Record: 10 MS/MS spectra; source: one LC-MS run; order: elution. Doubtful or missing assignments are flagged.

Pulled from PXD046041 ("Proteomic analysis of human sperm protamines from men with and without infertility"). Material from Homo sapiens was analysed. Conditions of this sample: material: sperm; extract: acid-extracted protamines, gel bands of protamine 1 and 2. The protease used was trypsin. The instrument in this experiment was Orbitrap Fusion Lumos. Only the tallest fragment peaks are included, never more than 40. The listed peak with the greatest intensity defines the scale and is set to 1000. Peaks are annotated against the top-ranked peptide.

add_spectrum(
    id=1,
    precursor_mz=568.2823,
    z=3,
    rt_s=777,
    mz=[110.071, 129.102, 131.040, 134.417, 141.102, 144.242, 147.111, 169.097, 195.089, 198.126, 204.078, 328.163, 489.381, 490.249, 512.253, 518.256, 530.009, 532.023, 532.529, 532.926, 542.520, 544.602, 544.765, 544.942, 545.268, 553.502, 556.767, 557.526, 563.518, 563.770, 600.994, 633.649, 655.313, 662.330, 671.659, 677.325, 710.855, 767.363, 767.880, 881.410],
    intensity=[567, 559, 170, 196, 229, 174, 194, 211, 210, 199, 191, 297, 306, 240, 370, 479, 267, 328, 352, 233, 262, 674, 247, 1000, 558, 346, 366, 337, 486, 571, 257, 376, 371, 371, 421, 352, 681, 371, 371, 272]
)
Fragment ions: 147.111 is y1 +K, 518.256 is y5, 655.313 is y6 +H, 328.163 is y6²⁺, 662.330 is y11²⁺, 710.855 is y12²⁺ +P, 767.880 is y13²⁺ +N, 512.253 is y13³⁺, 544.602 is y14³⁺ +P, 169.097 is b2 +AP, 129.102 is y1-H2O, 677.325 is b12-H2O²⁺, 141.102 is a2, 110.071 is imm. H
Shortlist:
* APNPKQEPWHGENAK, probability 90%
Precursor mass error: +1.6 ppm
Cleavages seen: 7 of 14
Specificity: one end was not made by the enzyme

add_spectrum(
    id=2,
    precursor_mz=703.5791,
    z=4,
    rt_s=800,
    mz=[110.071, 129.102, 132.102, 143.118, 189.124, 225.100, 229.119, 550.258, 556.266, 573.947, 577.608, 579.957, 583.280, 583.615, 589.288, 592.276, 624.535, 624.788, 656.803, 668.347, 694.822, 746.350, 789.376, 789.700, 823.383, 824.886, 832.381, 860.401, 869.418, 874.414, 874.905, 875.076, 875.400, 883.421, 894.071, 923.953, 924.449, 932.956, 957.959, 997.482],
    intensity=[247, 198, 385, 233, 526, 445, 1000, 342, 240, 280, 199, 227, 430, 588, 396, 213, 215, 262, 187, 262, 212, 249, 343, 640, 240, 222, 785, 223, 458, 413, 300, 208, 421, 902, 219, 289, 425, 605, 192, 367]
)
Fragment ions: 132.102 is y1 +L, 189.124 is y2 +G, 225.100 is b2 +SH, 957.959 is b16²⁺, 746.350 is b19³⁺ +HGQ, 789.376 is b20³⁺ +E, 832.381 is b21³⁺ +E, 875.076 is b22³⁺ +Q, 894.071 is b23³⁺ +G, 883.421 is b7-NH3, 110.071 is imm. H
Shortlist:
* SHEVYRQQLHGQEQGHHGQEEQGL, probability 70%

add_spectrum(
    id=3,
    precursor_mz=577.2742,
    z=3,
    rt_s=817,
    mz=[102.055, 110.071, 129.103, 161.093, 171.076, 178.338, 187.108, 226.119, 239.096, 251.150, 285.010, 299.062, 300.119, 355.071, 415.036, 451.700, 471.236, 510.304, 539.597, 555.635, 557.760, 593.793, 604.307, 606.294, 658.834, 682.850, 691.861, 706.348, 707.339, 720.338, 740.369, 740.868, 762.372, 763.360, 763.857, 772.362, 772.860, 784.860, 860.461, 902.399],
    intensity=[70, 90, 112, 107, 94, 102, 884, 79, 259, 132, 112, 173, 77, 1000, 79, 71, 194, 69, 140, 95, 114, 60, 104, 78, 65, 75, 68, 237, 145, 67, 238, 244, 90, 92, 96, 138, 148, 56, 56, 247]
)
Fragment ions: 902.399 is y7, 451.700 is y7²⁺, 593.793 is y10²⁺ +GKV, 706.348 is y12²⁺ +PQ, 471.236 is y12³⁺, 171.076 is b2-H2O, 300.119 is b3-H2O, 161.093 is a2, 102.055 is imm. E, 110.071 is imm. H
Shortlist:
* TSEPQGKVPC(cam)GEHFR as its M+1 isotope, probability 60%

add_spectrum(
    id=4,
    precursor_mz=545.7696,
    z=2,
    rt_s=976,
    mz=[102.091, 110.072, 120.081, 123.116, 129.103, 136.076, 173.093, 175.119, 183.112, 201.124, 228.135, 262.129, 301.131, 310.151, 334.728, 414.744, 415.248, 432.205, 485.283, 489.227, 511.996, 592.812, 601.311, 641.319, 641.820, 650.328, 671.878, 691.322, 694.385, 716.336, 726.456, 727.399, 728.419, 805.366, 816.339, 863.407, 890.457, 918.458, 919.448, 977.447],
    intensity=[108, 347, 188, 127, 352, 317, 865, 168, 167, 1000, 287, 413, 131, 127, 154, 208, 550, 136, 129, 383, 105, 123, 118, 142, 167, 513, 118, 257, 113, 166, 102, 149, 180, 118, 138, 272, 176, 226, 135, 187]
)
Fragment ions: 173.093 is y2 +PG, 310.151 is y3 +H, 601.311 is y5 +KY, 716.336 is y6 +D, 863.407 is y7 +F, 432.205 is y7²⁺, 977.447 is y8 +N, 489.227 is y8²⁺, 228.135 is b2 +IN, 918.458 is b7, 890.457 is a7, 110.072 is imm. H, 120.081 is imm. F, 136.076 is imm. Y
Shortlist:
* INFDKYHPG, probability 99%
Precursor mass error: +0.3 ppm
Cleavages seen: 6 of 8
Specificity: one end was not made by the enzyme

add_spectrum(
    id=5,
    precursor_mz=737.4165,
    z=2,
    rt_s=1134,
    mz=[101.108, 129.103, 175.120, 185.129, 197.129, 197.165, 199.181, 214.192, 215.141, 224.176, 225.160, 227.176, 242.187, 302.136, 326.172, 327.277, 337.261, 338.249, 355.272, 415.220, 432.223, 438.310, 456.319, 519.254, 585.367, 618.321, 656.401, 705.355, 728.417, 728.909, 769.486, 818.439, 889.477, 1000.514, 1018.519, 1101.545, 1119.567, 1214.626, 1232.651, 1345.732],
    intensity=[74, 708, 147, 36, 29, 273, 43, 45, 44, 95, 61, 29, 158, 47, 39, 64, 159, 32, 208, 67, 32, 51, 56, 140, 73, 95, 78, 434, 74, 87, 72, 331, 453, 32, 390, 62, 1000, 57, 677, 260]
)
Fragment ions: 175.120 is y1 +R, 432.223 is y3 +QE, 519.254 is y4 +S, 618.321 is y5 +V, 705.355 is y6 +S, 818.439 is y7 +L, 889.477 is y8 +A, 1018.519 is y9 +E, 1119.567 is y10 +T, 1232.651 is y11 +I, 1345.732 is y12 +L, 242.187 is b2 +KL, 355.272 is b3 +I, 456.319 is b4 +T, 585.367 is b5 +E, 656.401 is b6 +A, 769.486 is b7 +L, 1000.514 is y9-H2O, 224.176 is b2-H2O, 225.160 is b2-NH3, 337.261 is b3-H2O, 338.249 is b3-NH3, 438.310 is b4-H2O, 101.108 is a1, 214.192 is a2, 327.277 is a3, 728.417 is precursor-H2O²⁺, 728.909 is precursor-NH3²⁺, 185.129 is internal-AL, 197.129 is internal-IT-H2O, 199.181 is internal-LI-CO, 215.141 is internal-IT, 227.176 is internal-LI, 302.136 is internal-TEA, 415.220 is internal-ITEA
Shortlist:
* KLITEALSVSQER, probability 99%
Precursor mass error: -1.0 ppm
Cleavages seen: 11 of 12
Specificity: one end was not made by the enzyme

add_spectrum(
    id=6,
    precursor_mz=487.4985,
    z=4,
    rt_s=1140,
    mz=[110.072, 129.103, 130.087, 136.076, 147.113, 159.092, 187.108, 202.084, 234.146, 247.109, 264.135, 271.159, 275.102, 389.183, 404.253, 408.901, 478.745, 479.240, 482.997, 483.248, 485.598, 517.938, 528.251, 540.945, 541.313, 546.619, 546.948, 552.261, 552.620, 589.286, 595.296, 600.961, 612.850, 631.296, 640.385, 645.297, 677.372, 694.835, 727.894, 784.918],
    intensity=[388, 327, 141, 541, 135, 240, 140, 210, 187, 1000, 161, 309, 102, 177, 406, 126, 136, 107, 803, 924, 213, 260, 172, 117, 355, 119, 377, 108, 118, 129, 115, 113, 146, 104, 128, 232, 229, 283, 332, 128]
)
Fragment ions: 147.113 is y1 +K, 234.146 is y2 +S, 404.253 is y4 +GL, 541.313 is y5 +H, 271.159 is y5²⁺, 640.385 is y6 +V, 612.850 is y10²⁺, 408.901 is y10³⁺, 677.372 is y11²⁺ +E, 727.894 is y12²⁺ +T, 485.598 is y12³⁺, 784.918 is y13²⁺ +N, 552.620 is y14³⁺ +S, 600.961 is b15³⁺, 129.103 is y1-H2O, 130.087 is y1-NH3, 275.102 is b2-NH3, 552.261 is b9-H2O²⁺, 645.297 is b10-H2O²⁺, 694.835 is b11-H2O²⁺, 264.135 is a2, 482.997 is precursor-H2O⁴⁺, 483.248 is precursor-NH3⁴⁺, 202.084 is internal-SN, 110.072 is imm. H, 136.076 is imm. Y, 159.092 is imm. W
Shortlist:
* QYSNTEERLWVHGLSK, probability 99%
Precursor mass error: +0.1 ppm
Cleavages seen: 10 of 15
Specificity: one end was not made by the enzyme

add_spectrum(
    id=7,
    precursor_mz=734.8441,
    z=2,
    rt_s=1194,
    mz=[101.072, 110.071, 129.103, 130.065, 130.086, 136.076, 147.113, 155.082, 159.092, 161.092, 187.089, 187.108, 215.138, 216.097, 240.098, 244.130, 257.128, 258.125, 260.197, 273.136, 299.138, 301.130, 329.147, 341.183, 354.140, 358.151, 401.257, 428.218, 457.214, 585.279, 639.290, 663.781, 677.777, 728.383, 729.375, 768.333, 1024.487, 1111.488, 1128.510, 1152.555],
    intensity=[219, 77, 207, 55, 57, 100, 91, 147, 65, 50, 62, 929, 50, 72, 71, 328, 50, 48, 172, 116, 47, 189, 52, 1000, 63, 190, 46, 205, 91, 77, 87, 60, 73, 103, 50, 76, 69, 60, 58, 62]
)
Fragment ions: 187.108 is y2 +PA, 244.130 is y3 +G, 341.183 is y4 +P, 428.218 is y5 +S, 301.130 is b2 +NW, 358.151 is b3 +G, 585.279 is b5 +VQ, 1128.510 is b10, 639.290 is b6-NH3, 768.333 is b7-NH3, 1111.488 is b10-NH3, 273.136 is a2, 155.082 is internal-PG, 216.097 is internal-QS, 257.128 is internal-QQ, 329.147 is internal-QAE, 101.072 is imm. Q, 159.092 is imm. W
Shortlist:
* NWGVQAEQQSPGPA, probability 99%
Precursor mass error: -0.4 ppm
Cleavages seen: 7 of 13
Specificity: one end was not made by the enzyme

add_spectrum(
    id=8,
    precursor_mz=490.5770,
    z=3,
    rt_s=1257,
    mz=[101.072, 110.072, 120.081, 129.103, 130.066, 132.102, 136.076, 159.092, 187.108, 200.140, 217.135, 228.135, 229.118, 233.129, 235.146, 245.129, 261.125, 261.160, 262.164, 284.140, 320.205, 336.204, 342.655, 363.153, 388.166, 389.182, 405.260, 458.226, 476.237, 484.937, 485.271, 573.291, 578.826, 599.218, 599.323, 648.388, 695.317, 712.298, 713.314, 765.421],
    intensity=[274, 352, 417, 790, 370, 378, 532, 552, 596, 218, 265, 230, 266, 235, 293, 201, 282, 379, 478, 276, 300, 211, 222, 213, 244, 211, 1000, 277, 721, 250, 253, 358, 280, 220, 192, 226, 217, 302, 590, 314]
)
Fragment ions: 132.102 is y1 +L, 713.314 is y7, 695.317 is y7-H2O, 110.072 is imm. H, 120.081 is imm. F, 159.092 is imm. W
Shortlist:
* TKPFPWGDGNHTL, probability 55%

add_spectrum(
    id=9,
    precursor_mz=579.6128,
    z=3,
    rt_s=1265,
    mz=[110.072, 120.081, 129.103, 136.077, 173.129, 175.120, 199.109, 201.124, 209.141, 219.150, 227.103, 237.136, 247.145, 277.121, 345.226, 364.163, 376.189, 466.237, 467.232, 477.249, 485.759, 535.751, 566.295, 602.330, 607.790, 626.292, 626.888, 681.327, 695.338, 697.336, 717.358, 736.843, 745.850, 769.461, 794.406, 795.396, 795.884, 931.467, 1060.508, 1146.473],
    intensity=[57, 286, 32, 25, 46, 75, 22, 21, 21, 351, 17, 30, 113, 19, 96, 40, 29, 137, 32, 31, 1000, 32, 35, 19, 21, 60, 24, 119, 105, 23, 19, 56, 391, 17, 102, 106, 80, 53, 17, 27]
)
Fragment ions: 175.120 is y1 +R, 345.226 is y3 +AV, 602.330 is y6 +AAD, 717.358 is y7 +D, 485.759 is y9²⁺ +PR, 607.790 is y11²⁺ +ED, 681.327 is y12²⁺ +F, 745.850 is y13²⁺ +E, 795.396 is y14²⁺ +V, 247.145 is b2 +FV, 376.189 is b3 +E, 477.249 is y9-NH3²⁺, 736.843 is y13-H2O²⁺, 219.150 is a2, 277.121 is internal-EF, 626.292 is internal-PRDAAD, 120.081 is imm. F
Shortlist:
* FVEFEDPRDAADAVR, probability 99%
Precursor mass error: +0.0 ppm
Cleavages seen: 9 of 14
Specificity: one end was not made by the enzyme

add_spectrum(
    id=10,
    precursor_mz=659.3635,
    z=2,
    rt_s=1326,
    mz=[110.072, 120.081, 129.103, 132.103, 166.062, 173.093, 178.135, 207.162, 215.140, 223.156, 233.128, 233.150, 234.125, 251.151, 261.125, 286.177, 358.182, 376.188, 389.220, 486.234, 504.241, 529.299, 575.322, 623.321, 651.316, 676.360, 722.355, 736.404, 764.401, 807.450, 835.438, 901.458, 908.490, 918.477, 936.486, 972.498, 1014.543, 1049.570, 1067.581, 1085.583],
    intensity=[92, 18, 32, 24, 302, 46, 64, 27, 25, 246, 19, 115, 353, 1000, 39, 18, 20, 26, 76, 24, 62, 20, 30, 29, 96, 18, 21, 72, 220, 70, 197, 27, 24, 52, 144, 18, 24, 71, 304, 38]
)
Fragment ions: 132.103 is y1 +L, 233.150 is y2 +T, 1067.581 is y9, 251.151 is b2 +LH, 901.458 is b7, 1014.543 is b8 +I, 1085.583 is b9 +A, 215.140 is y2-H2O, 286.177 is y3-H2O, 1049.570 is y9-H2O, 223.156 is a2, 173.093 is internal-AT, 233.128 is internal-PY-CO, 261.125 is internal-PY, 376.188 is internal-DFI, 389.220 is internal-PYK, 651.316 is internal-PYKDF, 764.401 is internal-PYKDFI, 110.072 is imm. H, 120.081 is imm. F
Shortlist:
* LHPYKDFIATL, probability 99%
Precursor mass error: -0.3 ppm
Cleavages seen: 5 of 10
Specificity: one end was not made by the enzyme